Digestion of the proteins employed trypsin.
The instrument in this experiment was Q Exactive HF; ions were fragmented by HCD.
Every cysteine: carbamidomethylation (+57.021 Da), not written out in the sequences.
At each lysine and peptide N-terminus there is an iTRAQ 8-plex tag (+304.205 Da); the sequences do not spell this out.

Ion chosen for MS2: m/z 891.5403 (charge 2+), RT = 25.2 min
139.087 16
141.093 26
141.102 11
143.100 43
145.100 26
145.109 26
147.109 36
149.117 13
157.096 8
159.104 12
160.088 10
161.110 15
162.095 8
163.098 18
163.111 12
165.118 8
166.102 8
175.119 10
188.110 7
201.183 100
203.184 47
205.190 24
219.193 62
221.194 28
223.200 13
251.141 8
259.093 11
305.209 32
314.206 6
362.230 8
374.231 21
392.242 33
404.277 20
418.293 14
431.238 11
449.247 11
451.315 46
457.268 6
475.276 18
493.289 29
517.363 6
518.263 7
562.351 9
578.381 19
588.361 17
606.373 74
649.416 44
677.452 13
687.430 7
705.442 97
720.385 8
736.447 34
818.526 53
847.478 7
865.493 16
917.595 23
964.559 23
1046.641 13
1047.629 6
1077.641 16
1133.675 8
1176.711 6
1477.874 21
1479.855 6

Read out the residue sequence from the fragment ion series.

Neutral precursor mass: 1781.066 Da, from m/z 891.5403 at charge 2+.

In the y series, reading runs from the C-terminus and begins at water plus a proton (19.018):
y1 451.315: +432.297 = K(+304.21)
y3 649.416: +198.101 = a gap that fits P + T (order open)
y4 736.447: +87.031 = S
y5 865.493: +129.046 = E
y6 964.559: +99.066 = V
y7 1077.641: +113.082 = L/I
y8 1176.711: +99.070 = V
Last y -> MH+ (whole peptide): 605.36 = a gap that this step does not resolve

b series from the N-terminal end, starting value H+ (1.007):
b1 392.242: +391.235 = S with the terminal +304.21
b2 493.289: +101.047 = T
b3 606.373: +113.084 = L/I
b4 705.442: +99.069 = V
b5 818.526: +113.084 = L/I
b6 917.595: +99.069 = V
b7 1046.641: +129.046 = E
b8 1133.675: +87.034 = S
From the end of the b ladder to the whole peptide (MH+, less water): 630.39 = a gap that this step does not resolve

So far the sequence reads STLVLVES<198.101>K, with masses in place of the unread parts. Any L could be I.

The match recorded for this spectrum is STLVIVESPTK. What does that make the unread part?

198.101: PT, 198.100 by calculation
Calculated mass 1781.076 Da; observed 1781.066 Da.

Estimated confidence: 99%
Ion assignments: 305.209 whole tag; 314.206 internal TLV; 392.242 b1; 451.315 y1; 475.276 b2-H2O; 493.289 b2; 578.381 a3; 588.361 b3-H2O; 606.373 b3; 649.416 y3; 677.452 a4; 687.430 b4-H2O; 705.442 b4; 736.447 y4; 818.526 b5; 847.478 y5-H2O; 865.493 y5; 917.595 b6; 964.559 y6; 1046.641 b7; 1077.641 y7; 1133.675 b8; 1176.711 y8